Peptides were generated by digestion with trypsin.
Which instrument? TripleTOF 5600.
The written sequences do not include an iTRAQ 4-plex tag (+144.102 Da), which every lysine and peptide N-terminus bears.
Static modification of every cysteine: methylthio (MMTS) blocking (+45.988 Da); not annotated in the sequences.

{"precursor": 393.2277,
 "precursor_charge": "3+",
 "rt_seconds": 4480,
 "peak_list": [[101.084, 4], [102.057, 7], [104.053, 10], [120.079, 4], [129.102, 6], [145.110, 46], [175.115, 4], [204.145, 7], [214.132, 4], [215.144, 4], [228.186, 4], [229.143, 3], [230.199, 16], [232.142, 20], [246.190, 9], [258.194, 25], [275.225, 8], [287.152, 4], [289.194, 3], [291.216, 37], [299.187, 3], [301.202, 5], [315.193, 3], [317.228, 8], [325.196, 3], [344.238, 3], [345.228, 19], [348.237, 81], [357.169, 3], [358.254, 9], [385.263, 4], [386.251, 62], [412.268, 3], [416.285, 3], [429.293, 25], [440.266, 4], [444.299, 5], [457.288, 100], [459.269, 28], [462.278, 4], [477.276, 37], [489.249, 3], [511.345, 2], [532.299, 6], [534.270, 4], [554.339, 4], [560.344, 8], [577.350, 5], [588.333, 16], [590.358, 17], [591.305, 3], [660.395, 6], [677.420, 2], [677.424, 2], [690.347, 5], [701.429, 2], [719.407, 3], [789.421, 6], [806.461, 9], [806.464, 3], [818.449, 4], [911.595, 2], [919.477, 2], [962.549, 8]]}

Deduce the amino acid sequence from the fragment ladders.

A neutral mass of 1176.661 Da follows from the precursor at m/z 393.2277 with charge 3+.

The y ladder begins at 19.018 (water plus a proton) and is read from the C-terminus:
y1 291.216: +272.198 = K(+144.10)
y2 348.237: +57.021 = G
y3 477.276: +129.039 = E
y4 590.358: +113.082 = L/I
The last y ion falls 587.31 short of MH+, which corresponds to a stretch that the mass alone does not identify

The b ions, taken from the N-terminus, build up from a proton (1.007):
b1 258.194: +257.187 = L/I with the terminal +144.10
b2 386.251: +128.057 = Q
b3 457.288: +71.037 = A
b4 588.333: +131.045 = M

The sequence assigned to this spectrum is IQAMLEGK, and its computed mass is 1176.678 Da. The mass differences alone cannot distinguish L from I.

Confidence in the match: very high, 99%
Peaks accounted for:
| m/z | ion |
|---|---|
| 457.288 | b3 |
| 348.237 | y2 |
| 386.251 | b2 |
| 145.110 | intact tag |
| 291.216 | y1 |
| 477.276 | y3 |
| 459.269 | y3-H2O |
| 258.194 | b1 |
| 429.293 | a3 |
| 590.358 | y4 |
| 588.333 | b4 |
| 230.199 | a1 |
| 104.053 | Imm-M |
| 358.254 | a2 |
| 440.266 | b3-NH3 |